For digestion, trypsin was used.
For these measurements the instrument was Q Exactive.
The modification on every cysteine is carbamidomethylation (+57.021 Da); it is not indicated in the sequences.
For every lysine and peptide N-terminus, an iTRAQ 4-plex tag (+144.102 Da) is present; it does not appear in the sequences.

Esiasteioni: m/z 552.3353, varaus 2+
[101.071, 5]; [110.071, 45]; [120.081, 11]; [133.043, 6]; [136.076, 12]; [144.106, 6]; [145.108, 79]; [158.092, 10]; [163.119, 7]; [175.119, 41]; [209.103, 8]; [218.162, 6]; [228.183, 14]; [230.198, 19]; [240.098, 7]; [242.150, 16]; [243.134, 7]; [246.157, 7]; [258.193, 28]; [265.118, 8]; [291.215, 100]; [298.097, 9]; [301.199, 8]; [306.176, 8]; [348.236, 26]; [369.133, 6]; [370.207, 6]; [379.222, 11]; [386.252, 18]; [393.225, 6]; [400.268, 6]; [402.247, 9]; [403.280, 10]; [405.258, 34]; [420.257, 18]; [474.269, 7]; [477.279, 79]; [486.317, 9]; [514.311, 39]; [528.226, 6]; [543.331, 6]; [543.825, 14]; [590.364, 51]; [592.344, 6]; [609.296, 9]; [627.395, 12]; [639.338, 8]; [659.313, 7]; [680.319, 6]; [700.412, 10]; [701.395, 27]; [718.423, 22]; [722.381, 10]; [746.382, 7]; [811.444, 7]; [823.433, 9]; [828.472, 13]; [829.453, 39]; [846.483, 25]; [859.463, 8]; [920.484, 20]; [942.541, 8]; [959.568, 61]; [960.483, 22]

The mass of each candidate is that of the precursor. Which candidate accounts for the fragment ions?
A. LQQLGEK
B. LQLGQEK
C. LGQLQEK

Option A, LQQLGEK.

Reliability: very high
Peak annotations:
291.215	y1
420.257	y2
477.279	y3
590.364	y4
718.423	y5
846.483	y6
258.193	b1
386.252	b2
514.311	b3
627.395	b4
402.247	y2-H2O
700.412	y5-H2O
701.395	y5-NH3
828.472	y6-H2O
829.453	y6-NH3
230.198	a1
486.317	a3
543.331	parent-H2O++
543.825	parent-NH3++
242.150	internal QL
370.207	internal QQL
101.071	Imm-Q
145.108	intact tag